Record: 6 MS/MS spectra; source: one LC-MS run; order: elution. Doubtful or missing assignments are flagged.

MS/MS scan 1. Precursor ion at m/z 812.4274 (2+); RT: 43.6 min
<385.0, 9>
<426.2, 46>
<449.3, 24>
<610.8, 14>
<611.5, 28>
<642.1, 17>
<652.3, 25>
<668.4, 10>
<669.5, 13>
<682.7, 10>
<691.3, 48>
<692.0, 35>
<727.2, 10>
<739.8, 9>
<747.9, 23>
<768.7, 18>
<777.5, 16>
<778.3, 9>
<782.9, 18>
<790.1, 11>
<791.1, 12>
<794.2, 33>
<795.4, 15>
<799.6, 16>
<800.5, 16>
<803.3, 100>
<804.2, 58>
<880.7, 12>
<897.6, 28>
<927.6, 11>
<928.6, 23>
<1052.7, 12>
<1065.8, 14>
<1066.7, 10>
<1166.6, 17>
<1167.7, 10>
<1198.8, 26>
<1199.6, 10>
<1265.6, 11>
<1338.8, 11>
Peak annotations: y4+ at 426.2, y6+ +SR at 669.5, y7+ +V at 768.7, y7++ at 385.0, y8+ +E at 897.6, y8++ at 449.3, y12++ at 642.1, y13++ +V at 691.3, b11+ at 1198.8, y8-NH3+ at 880.7, y10-NH3+ at 1052.7, y11-NH3+ at 1166.6, precursor-H2O++ at 803.3, y11-NH3+ 13C at 1167.7, b11+ 13C at 1199.6
ID: IEVVNGDEVSRPGPR
Assignment confidence: 90%
Also possible: none close
Intensity explained: 47%

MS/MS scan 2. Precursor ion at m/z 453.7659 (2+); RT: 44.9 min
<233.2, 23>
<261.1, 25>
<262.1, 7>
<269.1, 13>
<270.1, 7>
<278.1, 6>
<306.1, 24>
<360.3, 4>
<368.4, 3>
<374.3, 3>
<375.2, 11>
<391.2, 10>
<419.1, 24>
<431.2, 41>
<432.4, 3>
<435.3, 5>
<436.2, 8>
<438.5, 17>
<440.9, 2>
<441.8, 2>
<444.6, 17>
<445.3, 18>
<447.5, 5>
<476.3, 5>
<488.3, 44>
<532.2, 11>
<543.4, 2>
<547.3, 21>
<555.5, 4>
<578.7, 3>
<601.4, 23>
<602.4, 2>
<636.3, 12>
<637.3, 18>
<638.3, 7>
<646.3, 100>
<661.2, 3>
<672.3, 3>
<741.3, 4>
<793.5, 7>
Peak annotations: y3+ +EVK at 375.2, y4+ +T at 476.3, y5+ +A at 547.3, y6+ +V at 646.3, y7+ +F at 793.5, b2+ +IF at 261.1, b3+ +V at 360.3, b4+ +A at 431.2, b5+ +T at 532.2, b6+ +E at 661.2, a2+ at 233.2, precursor-H2O++ at 444.6
ID: IFVATEVK
Assignment confidence: 85%
Also possible: none close
Intensity explained: 49%

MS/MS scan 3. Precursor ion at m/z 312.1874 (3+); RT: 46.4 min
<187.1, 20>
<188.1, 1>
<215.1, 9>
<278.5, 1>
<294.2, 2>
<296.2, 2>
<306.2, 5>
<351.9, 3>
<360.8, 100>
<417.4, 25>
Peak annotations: y4++ at 296.2, y5++ +E at 360.8, y6++ +L at 417.4, b2+ +TL at 215.1, y5-H2O++ at 351.9, a2+ at 187.1, precursor-H2O+++ at 306.2
ID: TLEFLRR
Assignment confidence: 85%
Also possible: none close
Intensity explained: 97%

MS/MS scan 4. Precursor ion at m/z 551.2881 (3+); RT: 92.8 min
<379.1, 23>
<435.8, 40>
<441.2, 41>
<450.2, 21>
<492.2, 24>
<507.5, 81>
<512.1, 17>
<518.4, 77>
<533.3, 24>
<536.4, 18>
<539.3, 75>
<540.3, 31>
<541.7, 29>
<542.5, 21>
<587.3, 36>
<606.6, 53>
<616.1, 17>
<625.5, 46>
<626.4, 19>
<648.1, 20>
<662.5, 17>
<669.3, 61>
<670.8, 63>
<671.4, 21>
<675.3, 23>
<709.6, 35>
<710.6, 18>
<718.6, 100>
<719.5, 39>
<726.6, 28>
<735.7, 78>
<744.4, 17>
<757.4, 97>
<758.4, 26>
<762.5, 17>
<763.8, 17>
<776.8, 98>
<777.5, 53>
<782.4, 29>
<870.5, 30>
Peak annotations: nothing assigned
ID: no reliable match

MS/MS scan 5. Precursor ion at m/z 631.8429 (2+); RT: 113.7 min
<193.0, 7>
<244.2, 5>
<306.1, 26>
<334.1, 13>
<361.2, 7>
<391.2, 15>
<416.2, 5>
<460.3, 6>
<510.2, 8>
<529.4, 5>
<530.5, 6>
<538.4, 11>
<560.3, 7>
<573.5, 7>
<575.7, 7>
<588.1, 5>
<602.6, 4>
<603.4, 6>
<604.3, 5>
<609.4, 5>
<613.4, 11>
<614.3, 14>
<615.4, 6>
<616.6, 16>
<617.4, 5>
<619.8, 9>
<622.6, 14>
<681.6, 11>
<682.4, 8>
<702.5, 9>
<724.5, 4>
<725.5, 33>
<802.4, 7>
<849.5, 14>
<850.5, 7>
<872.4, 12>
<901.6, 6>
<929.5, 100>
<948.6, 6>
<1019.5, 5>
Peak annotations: nothing assigned
ID: no confident match

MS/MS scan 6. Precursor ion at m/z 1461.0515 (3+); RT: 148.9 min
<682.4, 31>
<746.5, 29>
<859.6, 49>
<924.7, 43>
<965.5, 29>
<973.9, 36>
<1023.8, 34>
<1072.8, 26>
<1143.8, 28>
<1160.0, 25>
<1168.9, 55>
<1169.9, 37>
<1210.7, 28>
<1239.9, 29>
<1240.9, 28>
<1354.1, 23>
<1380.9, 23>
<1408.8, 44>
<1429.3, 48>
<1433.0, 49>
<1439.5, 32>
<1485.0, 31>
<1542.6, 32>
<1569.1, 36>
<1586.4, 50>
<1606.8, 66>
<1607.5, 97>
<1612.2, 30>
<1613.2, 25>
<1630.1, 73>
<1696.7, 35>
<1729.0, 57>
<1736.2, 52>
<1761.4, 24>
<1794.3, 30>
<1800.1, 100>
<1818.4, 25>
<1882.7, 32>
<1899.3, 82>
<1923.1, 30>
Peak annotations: nothing assigned
ID: unassigned

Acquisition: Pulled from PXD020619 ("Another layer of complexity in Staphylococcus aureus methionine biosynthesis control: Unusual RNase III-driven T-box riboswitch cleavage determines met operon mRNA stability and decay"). Organism: Staphylococcus aureus subsp. aureus str. Newman. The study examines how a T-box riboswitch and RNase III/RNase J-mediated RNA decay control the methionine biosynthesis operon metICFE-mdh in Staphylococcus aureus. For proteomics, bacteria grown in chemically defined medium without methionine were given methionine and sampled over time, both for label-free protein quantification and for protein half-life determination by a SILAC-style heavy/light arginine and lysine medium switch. Protein digestion was performed with trypsin. MS2 fragmentation method: CID. Fragment m/z values are accurate only to about 0.5.